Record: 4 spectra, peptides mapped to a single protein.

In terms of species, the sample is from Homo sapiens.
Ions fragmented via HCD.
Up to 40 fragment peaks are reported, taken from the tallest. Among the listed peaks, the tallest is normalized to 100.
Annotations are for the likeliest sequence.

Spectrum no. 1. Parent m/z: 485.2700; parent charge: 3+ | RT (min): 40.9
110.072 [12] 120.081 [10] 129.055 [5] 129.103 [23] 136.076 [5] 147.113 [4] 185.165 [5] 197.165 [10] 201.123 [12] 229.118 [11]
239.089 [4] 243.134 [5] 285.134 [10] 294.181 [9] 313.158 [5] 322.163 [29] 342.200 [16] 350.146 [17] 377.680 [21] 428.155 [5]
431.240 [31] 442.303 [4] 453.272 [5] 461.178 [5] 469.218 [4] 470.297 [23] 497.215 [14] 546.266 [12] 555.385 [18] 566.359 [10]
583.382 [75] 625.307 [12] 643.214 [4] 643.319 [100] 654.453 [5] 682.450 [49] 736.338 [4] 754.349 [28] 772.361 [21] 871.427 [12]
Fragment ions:
y1 +K 147.113
y2 +F 294.181
y3 +H 431.240
y4 +D 546.266
y5 +P 643.319
y5^2 322.163
y6 +E 772.361
y7 +V 871.427
b4 470.297
b5 +L 583.382
b6 +V 682.450
y1-18 129.103
y5-18 625.307
y5-18^2 313.158
y6-18 754.349
y6-18^2 377.680
b4-17 453.272
b5-17 566.359
a4 442.303
a5 555.385
a6 654.453
internal-Q[Deamidated]V-28 201.123
internal-Q[Deamidated]V 229.118
internal-IQ[Deamidated] 243.134
internal-HF 285.134
internal-IQ[Deamidated]V 342.200
internal-PDH 350.146
internal-PDHF 497.215
immonium H 110.072
immonium F 120.081
Proposed peptides:
#1 KIQ[Deamidated]VLVEPDHFK | 0.90

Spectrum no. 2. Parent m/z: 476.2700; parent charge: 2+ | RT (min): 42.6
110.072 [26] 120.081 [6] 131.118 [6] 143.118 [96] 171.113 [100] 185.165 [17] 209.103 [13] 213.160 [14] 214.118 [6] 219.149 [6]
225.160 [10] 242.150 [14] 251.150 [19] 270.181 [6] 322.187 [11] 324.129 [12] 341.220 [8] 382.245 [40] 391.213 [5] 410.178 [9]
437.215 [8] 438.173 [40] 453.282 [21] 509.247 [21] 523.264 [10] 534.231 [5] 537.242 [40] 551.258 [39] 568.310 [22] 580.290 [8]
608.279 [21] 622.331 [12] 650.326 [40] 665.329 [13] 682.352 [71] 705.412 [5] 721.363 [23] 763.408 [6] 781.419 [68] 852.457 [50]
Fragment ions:
y3 +HLL 382.245
y4 +A 453.282
y5 +D 568.310
y6 +N 682.352
y7 +V 781.419
y7^2 391.213
y8 +A 852.457
b2 +VA 171.113
b3 +V 270.181
y6-17 665.329
y7-18 763.408
a2 143.118
internal-AH 209.103
internal-VN 214.118
internal-HL 251.150
internal-AHL 322.187
internal-DAH 324.129
internal-DAHL 437.215
internal-NDAH 438.173
immonium H 110.072
Proposed peptides:
#1 VAVNDAHLL | 0.90

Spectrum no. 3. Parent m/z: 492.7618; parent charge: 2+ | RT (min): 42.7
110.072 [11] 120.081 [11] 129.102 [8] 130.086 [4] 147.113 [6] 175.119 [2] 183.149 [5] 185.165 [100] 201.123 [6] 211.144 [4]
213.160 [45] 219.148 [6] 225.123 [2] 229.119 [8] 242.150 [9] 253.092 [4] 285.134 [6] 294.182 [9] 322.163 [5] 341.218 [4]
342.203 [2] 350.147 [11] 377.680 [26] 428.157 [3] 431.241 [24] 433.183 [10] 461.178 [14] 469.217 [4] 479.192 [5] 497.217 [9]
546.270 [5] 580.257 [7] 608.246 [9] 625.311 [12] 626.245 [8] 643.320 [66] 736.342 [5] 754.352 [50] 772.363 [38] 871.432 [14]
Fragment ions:
y1 +K 147.113
y2 +F 294.182
y3 +H 431.241
y4 +D 546.270
y5 +P 643.320
y5^2 322.163
y6 +E 772.363
y7 +V 871.432
b2 +LV 213.160
b3 +E 342.203
y1-18 129.102
y1-17 130.086
y5-18 625.311
y6-18 754.352
y6-18^2 377.680
a2 185.165
internal-VE-28 201.123
internal-VE 229.119
internal-DH 253.092
internal-HF 285.134
internal-PDH 350.147
internal-EPDH 479.192
internal-PDHF 497.217
immonium H 110.072
immonium F 120.081
Proposed peptides:
#1 LVEPDHFK | 0.99

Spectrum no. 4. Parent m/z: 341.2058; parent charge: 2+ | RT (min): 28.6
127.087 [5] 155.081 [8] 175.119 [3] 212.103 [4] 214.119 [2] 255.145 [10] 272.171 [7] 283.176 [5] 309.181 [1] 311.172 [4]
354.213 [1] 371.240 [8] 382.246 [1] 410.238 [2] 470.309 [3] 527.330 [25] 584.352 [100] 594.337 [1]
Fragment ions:
y1 +R 175.119
y2 +P 272.171
y3 +V 371.240
y4 +V 470.309
y5 +G 527.330
y6 +G 584.352
b2 +PG 155.081
b3 +G 212.103
b4 +V 311.172
b5 +V 410.238
y2-17 255.145
y3-17 354.213
a2 127.087
a4 283.176
a5 382.246
internal-GGV 214.119
Proposed peptides:
#1 PGGVVPR | 0.99

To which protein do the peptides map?
Galectin-3 (LGALS3, P17931).

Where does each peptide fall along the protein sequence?
PGGVVPR (123-129), KIQVLVEPDHFK (199-210), LVEPDHFK (203-210), VAVNDAHLL (211-219).

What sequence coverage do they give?
Coverage = 28/250 residues = 11%.